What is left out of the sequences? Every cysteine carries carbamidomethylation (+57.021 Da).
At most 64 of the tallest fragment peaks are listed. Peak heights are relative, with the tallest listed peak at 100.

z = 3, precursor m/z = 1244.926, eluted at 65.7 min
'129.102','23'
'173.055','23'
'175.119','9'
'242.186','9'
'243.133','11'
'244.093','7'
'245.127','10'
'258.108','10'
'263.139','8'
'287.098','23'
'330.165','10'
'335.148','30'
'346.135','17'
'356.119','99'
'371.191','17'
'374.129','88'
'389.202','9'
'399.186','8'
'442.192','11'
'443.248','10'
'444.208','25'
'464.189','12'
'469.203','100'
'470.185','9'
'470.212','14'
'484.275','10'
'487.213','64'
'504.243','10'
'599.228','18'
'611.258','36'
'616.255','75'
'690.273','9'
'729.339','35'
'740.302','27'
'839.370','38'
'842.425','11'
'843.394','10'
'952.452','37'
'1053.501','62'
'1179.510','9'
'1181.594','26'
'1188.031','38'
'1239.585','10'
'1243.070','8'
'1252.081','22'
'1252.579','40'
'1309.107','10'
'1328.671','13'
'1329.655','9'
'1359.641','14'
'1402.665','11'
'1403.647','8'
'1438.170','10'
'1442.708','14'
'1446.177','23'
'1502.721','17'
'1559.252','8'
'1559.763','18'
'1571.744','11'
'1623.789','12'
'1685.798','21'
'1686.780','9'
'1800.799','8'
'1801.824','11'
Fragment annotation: 173.06 b1+, 175.12 y1+, 242.19 internal IK, 243.13 internal IE, 244.09 internal NE, 287.10 b2+, 330.17 internal SIE, 335.15 y2+, 346.14 a3+, 356.12 b3-H2O+, 374.13 b3+, 389.20 internal LSST, 443.25 internal SIEI, 444.21 internal NSIE, 464.19 y3+, 469.20 b4-H2O+, 470.19 b4-NH3+, 487.21 b4+, 599.23 b5-NH3+, 611.26 y4+, 616.26 b5+, 690.27 internal PYNAED, 729.34 b6+, 740.30 y5+, 839.37 y6+, 842.43 b7+, 843.39 y13++, 952.45 y7+, 1053.50 y8+, 1179.51 y19-NH3++, 1181.59 y9+, 1188.03 y19++, 1243.07 y20-H2O++, 1252.08 y20++, 1252.58 y20++ iso1, 1328.67 y10+, 1402.67 y23++, 1442.71 y11+, 1446.18 y24++, 1502.72 y25++, 1559.25 y26++, 1559.76 y26++ iso1, 1571.74 y12+, 1623.79 y27++, 1685.80 y13+, 1800.80 y14+
Possible identities:
1. [Carbamyl]-ENSIEILSSTIKPYNAEDNENFKTIVEFECR [very high, 99%]
PTMs: carbamylation on the N-terminus
Formula: C161H250N42O58S
Monoisotopic mass: 3731.7625 Da
Explained intensity: 86%
Bond coverage: 24 of 30
Species: Homo sapiens
Measured neutral mass: 3731.756 Da
Order not shown by the fragments: S9-I11, P13-E17

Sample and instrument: The material is from Homo sapiens. Experimental condition: clinical group: histologically normal; time: fetal; material: testis; extract: basic reversed-phase peptide fractionation; method: basic reversed-phase fractionation, LTQ Orbitrap Elite; fraction: 12. Peptides were produced with trypsin as the protease. Fragmentation was carried out by HCD.